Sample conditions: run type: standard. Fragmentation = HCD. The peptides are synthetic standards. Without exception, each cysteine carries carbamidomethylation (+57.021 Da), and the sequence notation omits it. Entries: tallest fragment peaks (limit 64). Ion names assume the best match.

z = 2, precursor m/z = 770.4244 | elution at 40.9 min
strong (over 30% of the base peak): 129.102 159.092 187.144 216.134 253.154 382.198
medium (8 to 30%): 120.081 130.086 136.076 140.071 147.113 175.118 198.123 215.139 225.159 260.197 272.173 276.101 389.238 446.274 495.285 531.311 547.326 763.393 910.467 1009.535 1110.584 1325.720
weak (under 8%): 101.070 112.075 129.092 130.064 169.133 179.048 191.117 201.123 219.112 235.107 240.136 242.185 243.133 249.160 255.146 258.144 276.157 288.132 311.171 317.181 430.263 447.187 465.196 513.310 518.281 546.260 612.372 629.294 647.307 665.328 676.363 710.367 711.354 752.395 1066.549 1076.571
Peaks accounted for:
imm. F	120.081
y1-H2O	129.102
y1-NH3	130.086
y1	147.113
imm. W	159.092
a2	187.144
int SK-H2O	198.123
int LS	201.123
b2	215.139
int SK	216.134
int FS	235.107
y2-H2O	242.185
y2	260.197
int TW	288.132
int SKT	317.181
y6^2+	382.198
b4	430.263
y3	446.274
int FSET	465.196
b5-H2O	513.310
b5	531.311
y4	547.326
b6-H2O	612.372
y5	676.363
y6	763.393
y7	910.467
y8	1009.535
b10-H2O	1076.571
y9	1110.584
y11	1325.720
Best candidate: TLSKTVFSETWLK
ID confidence: secure
Calculated monoisotopic mass: 1538.8344 Da | Error: -0.1 ppm | Share of listed intensity explained: 69% | Cleavages seen: 10 of 12 | Precursor neutral mass: 1538.834 Da | Residues whose order the peaks leave open: T1-L2, S3-K4